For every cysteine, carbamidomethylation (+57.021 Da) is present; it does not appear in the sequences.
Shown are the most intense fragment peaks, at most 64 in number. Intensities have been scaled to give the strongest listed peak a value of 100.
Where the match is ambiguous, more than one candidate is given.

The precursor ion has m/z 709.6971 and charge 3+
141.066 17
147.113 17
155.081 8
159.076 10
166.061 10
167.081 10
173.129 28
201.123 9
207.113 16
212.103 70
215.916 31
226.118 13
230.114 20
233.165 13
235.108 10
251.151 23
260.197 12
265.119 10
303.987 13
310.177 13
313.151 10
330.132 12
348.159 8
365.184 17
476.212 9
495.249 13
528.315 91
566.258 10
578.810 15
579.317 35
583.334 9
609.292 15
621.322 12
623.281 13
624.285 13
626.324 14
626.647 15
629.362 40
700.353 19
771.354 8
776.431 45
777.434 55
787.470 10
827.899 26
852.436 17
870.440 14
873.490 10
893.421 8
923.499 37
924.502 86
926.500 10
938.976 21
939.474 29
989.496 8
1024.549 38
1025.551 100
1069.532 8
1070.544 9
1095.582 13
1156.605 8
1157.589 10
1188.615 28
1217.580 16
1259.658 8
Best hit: IHHGMDDLIGGGHSILEGLR (prob. 60%)
Neutral mass: 2126.069 Da
Annotation: 787.47 -> y7 | 1095.58 -> y11 | 870.44 -> y17^2+ | 938.98 -> y18^2+ | 251.15 -> b2 | 939.47 -> y18^2+ isotope

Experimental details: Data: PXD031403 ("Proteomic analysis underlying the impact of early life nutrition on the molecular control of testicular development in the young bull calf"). In terms of species, the sample is from Bos taurus. Experimental condition: material: testes parenchyma. Enzymatic digestion was performed using trypsin. The peptide ions were fragmented by HCD; the mass spectrometer was Q Exactive.